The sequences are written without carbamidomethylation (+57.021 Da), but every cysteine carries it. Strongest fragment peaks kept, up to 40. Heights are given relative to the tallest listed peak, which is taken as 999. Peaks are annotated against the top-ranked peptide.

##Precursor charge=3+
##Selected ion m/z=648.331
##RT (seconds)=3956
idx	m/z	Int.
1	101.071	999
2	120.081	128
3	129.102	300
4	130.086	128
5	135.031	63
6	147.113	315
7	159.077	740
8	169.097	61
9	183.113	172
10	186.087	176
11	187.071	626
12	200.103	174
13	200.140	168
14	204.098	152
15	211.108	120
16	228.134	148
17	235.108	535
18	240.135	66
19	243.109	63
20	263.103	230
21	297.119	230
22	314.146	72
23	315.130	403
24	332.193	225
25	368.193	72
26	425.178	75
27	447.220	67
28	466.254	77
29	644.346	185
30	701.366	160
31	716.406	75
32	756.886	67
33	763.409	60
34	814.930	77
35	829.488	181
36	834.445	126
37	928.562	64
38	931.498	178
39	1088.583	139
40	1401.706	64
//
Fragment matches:
147.113 → y1+
332.193 → y3+
447.220 → y4+
716.406 → y6+
829.488 → y7+
928.562 → y8+
1088.583 → y9+
644.346 → y11++
701.366 → y12++
814.930 → y14++
187.071 → b2+
315.130 → b3+
129.102 → y1-H2O+
130.086 → y1-NH3+
200.140 → y2-H2O+
756.886 → y13-NH3++
297.119 → b3-H2O+
159.077 → a2+
186.087 → int(NA)
200.103 → int(AQ)
228.134 → int(QV)
243.109 → int(QN)
314.146 → int(QNA)
101.071 → imm. Q
Peptide: DAQVQNAQCVLRIDNAK (prob. 0.99)
Mods: only the fixed ones
Formula: C79H135N27O28S
Monoisotopic mass: 1941.9691 Da
Matched intensity: 73%
Bond coverage: 11 of 16
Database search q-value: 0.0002
Protein match: Keratin, type I cytoskeletal 20 (Krt20, Q9D312)
Location: 140-156
Observed mass: 1941.971 Da

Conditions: The sample analysed here came from Mus musculus. Sample details: fraction: SAX fraction pH 11. The protease here was trypsin. The fragmentation method was HCD.